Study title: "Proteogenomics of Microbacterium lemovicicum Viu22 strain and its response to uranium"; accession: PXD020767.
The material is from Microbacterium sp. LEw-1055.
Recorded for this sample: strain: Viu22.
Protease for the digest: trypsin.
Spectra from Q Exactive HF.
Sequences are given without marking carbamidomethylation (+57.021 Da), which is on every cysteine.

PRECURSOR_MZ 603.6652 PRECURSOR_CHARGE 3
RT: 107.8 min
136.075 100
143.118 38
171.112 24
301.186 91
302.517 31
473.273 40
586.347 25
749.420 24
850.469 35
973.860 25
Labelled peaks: 301.186 y3 +GPK | 473.273 y5 +TA | 586.347 y6 +L | 749.420 y7 +Y | 850.469 y8 +T | 171.112 b2 +IG | 143.118 a2 | 136.075 immonium Y
Peptide call: IGFETLGLQTYLTAGPK - fairly confident
Mods: none | Monoisotopic mass: 1807.9720 Da | Bond coverage: 6 of 16 | Order not shown by the fragments: I1-G2, F3-Q9, T13-A14, G15-K17